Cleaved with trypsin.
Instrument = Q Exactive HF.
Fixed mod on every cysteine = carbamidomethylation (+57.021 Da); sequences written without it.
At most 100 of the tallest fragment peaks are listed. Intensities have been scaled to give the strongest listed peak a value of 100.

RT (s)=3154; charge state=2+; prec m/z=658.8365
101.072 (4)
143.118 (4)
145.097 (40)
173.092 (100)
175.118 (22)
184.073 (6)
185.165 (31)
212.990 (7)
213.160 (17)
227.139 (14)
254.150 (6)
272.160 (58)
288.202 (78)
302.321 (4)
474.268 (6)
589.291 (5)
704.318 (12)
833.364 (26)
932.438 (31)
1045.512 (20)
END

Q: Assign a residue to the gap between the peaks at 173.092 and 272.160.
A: Delta = 99.068; match: valine (V) (residue mass 99.068).

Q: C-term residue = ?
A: R, that is, arginine.

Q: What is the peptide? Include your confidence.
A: TAVIVEDDADLR (firm, 99%)

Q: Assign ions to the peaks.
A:
145.097,a2+
173.092,b2+
175.118,y1+
185.165,int(VI-CO)
213.160,int(VI)
254.150,b3-H2O+
272.160,b3+
288.202,y2+
474.268,y4+
589.291,y5+
704.318,y6+
833.364,y7+
932.438,y8+
1045.512,y9+

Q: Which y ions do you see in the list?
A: y1, y2, y4, y5, y6, y7, y8 and y9.

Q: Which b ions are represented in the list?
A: b2 and b3.

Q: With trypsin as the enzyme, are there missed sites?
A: No missed cleavages.

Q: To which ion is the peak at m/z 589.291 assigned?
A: m/z 589.291 is due to y5+, that is, the last 5 residues (DADLR), charge 1+.